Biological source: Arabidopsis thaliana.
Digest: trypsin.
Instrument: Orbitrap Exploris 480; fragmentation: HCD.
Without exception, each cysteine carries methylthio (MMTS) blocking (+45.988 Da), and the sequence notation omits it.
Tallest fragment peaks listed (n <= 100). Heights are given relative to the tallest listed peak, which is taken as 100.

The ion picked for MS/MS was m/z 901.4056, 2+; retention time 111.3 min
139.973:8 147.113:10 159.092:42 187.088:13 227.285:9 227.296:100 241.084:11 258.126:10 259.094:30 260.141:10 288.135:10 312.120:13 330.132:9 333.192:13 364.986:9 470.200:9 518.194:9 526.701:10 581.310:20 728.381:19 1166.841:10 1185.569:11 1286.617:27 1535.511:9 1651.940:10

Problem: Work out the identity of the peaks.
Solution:
| m/z | ion |
|---|---|
| 147.113 | y1 +K |
| 333.192 | y2 +W |
| 581.310 | y4 +FT |
| 728.381 | y5 +F |
| 1185.569 | y9 |
| 1286.617 | y10 +T |
| 259.094 | b2 +EE |
| 330.132 | b3 +A |
| 241.084 | b2-H2O |
| 312.120 | b3-H2O |
| 258.126 | internal-AW |
| 260.141 | internal-WT-CO |
| 288.135 | internal-WT |
| 518.194 | internal-WTDD |
| 159.092 | imm W |

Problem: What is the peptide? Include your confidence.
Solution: EEAWTDDQVFFTWK
ID confidence: very high
Competing matches: none close

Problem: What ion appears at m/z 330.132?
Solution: At m/z 330.132: b3, corresponding to the first 3 residues (EEA), charge 1+.

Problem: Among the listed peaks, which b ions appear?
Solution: b2 and b3.

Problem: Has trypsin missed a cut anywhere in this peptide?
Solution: There are none.